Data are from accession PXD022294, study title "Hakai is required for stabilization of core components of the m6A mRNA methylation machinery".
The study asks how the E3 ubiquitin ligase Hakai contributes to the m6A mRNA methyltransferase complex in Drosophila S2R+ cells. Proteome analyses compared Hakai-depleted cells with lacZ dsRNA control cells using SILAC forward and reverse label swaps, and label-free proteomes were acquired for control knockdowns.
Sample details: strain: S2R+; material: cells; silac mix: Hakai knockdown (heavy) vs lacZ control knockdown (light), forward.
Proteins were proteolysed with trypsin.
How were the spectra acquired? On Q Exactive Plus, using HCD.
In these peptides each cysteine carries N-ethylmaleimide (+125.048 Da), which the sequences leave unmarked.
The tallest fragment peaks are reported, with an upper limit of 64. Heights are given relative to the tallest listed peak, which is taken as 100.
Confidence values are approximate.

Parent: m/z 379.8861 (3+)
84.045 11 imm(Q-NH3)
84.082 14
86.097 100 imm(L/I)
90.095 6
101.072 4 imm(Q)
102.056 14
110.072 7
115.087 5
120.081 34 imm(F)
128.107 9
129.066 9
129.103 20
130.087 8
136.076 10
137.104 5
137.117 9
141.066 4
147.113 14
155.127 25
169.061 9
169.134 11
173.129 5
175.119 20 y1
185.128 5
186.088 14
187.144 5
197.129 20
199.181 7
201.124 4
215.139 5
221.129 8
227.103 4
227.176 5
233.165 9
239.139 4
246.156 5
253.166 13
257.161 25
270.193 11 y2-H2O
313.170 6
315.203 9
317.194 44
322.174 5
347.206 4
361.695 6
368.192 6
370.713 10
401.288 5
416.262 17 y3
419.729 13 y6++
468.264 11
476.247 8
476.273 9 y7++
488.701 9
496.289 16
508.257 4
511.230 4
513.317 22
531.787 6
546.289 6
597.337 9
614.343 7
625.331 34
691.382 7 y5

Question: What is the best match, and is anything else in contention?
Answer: SVLFFQQLR
ID confidence: probable, 95%

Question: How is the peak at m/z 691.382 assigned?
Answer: The annotation at m/z 691.382 is y5, which stands for the last 5 residues (FQQLR), charge 1+.

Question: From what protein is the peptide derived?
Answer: transketolase (Tkt, Q9VHN7), residues 48 to 56.